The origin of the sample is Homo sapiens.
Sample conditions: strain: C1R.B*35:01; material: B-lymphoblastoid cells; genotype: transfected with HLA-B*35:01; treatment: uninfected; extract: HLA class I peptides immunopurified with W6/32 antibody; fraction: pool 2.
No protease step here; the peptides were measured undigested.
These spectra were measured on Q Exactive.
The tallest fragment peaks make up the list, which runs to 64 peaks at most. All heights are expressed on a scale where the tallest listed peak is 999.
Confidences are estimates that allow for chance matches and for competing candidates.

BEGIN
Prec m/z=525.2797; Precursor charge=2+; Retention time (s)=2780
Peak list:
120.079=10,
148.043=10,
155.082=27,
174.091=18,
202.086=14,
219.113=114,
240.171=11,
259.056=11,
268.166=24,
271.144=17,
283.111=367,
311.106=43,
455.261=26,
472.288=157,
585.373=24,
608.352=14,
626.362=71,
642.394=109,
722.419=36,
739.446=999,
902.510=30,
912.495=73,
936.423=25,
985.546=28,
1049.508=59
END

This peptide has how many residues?
Number of residues: 9.

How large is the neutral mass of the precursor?
1048.545 Da, where the mass equals 2 times (m/z − 1.00728).

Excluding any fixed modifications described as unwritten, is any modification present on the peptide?
Yes. What should be reported: oxidation on M1.

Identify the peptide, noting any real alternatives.
- M[Oxidation]YPGLPSRL: high, 99%

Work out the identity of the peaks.
internal-PG	155.08
internal-PGL	268.17
a(2)	283.11
b(2)	311.11
y(4)-NH3	455.26
y(4)	472.29
y(5)	585.37
internal-PGLPSR	608.35
y(6)	642.39
y(7)-NH3	722.42
y(7)	739.45
y(8)	902.51

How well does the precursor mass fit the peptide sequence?
Since the calculated m/z is 525.2761, the error works out to +6.9 ppm.

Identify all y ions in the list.
y4, y5, y6, y7 and y8.

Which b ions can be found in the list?
b2.

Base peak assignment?
The peak at m/z 739.446 is the ion y(7), which here means the last 7 residues (PGLPSRL), charge 1+.